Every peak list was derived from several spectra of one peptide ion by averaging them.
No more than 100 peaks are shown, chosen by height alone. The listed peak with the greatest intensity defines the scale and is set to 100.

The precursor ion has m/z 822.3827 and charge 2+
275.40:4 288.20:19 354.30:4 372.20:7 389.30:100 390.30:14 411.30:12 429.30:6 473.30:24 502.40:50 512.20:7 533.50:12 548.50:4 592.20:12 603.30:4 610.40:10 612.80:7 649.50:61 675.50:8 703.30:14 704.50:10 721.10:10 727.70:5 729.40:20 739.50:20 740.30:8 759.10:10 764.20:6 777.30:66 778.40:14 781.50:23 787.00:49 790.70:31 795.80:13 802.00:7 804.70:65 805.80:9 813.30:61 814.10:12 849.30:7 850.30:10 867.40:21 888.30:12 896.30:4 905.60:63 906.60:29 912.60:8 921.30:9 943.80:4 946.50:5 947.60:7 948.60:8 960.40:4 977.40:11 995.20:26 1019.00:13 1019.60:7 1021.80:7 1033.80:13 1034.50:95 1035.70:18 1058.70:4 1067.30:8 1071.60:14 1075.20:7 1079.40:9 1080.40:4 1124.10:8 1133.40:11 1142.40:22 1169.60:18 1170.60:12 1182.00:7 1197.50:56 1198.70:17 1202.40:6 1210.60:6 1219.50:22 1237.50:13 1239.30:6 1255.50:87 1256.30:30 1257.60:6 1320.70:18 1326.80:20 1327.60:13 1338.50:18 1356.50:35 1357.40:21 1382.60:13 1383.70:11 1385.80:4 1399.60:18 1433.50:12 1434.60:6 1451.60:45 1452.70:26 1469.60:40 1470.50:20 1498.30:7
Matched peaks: 288.20 (y_2), 372.20 (y_3-NH3), 389.30 (y_3), 390.30 (y_3 isotope), 429.30 (b_4-H2O), 502.40 (y_4), 592.20 (b_5-H2O), 610.40 (b_5), 649.50 (y_5), 721.10 (b_6-H2O), 777.30 (y_6), 778.40 (y_6 isotope), 813.30 (precursor-H2O++), 849.30 (b_7-H2O), 850.30 (b_7-NH3), 867.40 (b_7), 905.60 (y_7), 906.60 (y_7 isotope), 977.40 (b_8-H2O), 995.20 (b_8), 1034.50 (y_8), 1035.70 (y_8 isotope), 1142.40 (b_9), 1197.50 (y_9), 1198.70 (y_9 isotope), 1237.50 (b_10-H2O), 1255.50 (b_10), 1256.30 (b_10 isotope), 1326.80 (y_10), 1338.50 (b_11-H2O), 1356.50 (b_11), 1357.40 (b_11 isotope), 1451.60 (b_12-H2O), 1452.70 (b_12-H2O isotope), 1469.60 (b_12), 1470.50 (b_12 isotope)
Putative peptide: STEEYEQQM[Oxidation]ITIR
Confidence: 99%
Other possibilities: none in contention
Mods: oxidation on M9 | Chemical formula: C68H110N18O27S | Theoretical neutral mass: 1642.7509 Da | Backbone bonds with an ion: 10 of 12 | From protein: DNA repair protein rad50 (rad50, Q9UTJ8) | Protein positions: 259-271

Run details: The sample was prepared from Schizosaccharomyces pombe. Fragmentation type: CID. Fragments were measured at unit resolution, so match them within 0.5 m/z.